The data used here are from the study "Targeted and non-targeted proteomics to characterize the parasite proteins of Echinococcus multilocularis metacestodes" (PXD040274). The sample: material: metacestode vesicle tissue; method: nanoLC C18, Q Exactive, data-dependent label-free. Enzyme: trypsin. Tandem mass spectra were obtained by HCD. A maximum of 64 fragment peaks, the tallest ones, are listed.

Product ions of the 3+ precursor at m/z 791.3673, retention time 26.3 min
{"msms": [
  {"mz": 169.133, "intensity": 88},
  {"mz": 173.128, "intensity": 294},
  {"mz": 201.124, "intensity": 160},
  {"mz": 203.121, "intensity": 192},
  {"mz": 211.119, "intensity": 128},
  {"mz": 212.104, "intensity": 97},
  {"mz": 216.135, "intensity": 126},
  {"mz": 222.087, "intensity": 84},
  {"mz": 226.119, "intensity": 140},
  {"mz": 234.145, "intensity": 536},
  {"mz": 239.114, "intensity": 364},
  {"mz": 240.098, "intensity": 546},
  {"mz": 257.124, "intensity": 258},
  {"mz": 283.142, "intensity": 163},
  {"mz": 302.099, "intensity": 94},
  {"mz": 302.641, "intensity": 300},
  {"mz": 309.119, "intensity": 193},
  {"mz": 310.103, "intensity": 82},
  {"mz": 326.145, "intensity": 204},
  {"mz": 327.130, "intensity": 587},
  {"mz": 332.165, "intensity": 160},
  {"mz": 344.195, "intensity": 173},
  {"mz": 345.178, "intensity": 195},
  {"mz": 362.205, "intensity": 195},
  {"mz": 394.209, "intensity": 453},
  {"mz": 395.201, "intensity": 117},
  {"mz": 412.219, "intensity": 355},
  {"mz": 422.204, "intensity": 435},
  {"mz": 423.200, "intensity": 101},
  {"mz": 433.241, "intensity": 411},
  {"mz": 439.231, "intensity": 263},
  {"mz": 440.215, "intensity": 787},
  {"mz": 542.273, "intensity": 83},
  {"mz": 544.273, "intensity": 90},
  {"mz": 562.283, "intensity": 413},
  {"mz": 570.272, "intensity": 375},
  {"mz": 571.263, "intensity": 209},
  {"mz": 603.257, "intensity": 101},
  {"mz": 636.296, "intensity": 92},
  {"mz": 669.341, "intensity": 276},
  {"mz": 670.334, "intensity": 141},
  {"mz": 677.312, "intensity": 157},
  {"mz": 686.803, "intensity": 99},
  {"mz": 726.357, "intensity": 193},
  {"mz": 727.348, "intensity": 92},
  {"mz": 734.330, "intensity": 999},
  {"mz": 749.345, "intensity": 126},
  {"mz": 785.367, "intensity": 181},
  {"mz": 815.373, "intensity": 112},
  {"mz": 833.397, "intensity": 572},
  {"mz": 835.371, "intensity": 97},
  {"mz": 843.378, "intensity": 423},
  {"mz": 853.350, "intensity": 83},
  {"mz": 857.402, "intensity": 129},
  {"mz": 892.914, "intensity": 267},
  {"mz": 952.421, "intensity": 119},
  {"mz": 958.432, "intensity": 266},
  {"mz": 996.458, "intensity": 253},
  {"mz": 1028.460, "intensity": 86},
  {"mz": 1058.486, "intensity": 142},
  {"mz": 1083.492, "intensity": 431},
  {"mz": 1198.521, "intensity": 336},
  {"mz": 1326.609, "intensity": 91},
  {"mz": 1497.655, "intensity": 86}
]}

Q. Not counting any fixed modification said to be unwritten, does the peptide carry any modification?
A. No modifications to list.

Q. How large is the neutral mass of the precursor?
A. 2371.080 Da, the result of (m/z minus 1.00728) times 3.

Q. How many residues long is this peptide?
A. Peptide length = 22 residues.

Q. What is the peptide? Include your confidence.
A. QQSIMVGMGNKDSYVGDEAQSK
Estimated confidence: 99%

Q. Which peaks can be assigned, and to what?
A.
ion	m/z
int SI-CO	173.13
int SI	201.12
y2-H2O	216.14
y2	234.15
b2-H2O	239.11
b2-NH3	240.10
b2	257.12
int GDE	302.10
b3-H2O	326.15
b3-NH3	327.13
int SIM	332.17
y3-H2O	344.20
y3-NH3	345.18
y3	362.21
y4	433.24
b4-H2O	439.23
b4-NH3	440.22
y5-H2O	544.27
y5	562.28
b5-H2O	570.27
b5-NH3	571.26
b12-H2O^2	636.30
b6-H2O	669.34
b6-NH3	670.33
y6	677.31
b7-H2O	726.36
b7-NH3	727.35
y7	734.33
y14^2	749.35
parent-H2O^3	785.37
y8	833.40
y16^2	843.38
b8-H2O	857.40
y17^2	892.91
y18^2	958.43
y9	996.46
b10-H2O	1028.46
y20^2	1058.49
y10	1083.49
y11	1198.52
y12	1326.61

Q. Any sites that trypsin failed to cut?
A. 1, located after K11.